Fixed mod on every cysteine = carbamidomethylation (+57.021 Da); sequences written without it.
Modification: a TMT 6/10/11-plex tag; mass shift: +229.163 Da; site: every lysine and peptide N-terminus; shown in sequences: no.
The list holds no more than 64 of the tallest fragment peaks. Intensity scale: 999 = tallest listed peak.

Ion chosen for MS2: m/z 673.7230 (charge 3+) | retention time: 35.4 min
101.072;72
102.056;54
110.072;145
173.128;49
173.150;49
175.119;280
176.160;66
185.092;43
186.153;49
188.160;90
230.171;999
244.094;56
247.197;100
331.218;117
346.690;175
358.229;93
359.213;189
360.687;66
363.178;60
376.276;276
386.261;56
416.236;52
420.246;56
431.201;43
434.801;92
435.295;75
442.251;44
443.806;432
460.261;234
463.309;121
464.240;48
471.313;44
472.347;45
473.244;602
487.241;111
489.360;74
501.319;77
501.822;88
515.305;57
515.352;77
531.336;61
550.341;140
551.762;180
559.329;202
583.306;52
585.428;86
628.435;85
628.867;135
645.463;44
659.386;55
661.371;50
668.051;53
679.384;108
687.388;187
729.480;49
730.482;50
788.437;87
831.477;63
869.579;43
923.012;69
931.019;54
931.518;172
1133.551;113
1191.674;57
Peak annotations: y1 +R at 175.119, y3 +LK at 645.463, y5++ +QI at 443.806, y6++ +D at 501.319, b1 +E at 359.213, b2 +T at 460.261, b3 +V at 559.329, b4 +Q at 687.388, b5 +T at 788.437, b8 +TED at 1133.551, y2-NH3 at 515.352, y3-NH3 at 628.435, y5-NH3 at 869.579, y5-NH3++ at 435.295, b2-H2O at 442.251, a1 at 331.218, a3 at 531.336, precursor-NH3+++ at 668.051, immonium Q at 101.072, immonium E at 102.056, whole tag at 230.171, y6++ iso1 at 501.822
Candidate: ETVQTTEDQILKR
Conf.: very strong, 99%
PTMs: only the fixed ones | Error: +2.9 ppm | Share of listed intensity explained: 47% | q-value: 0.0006 | Order taken from the database: T6-E7, Q9-I10, L11-K12

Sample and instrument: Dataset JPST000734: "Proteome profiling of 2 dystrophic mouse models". Source organism: Mus musculus. Digestion: trypsin. Instrument = Q Exactive; fragmentation = HCD.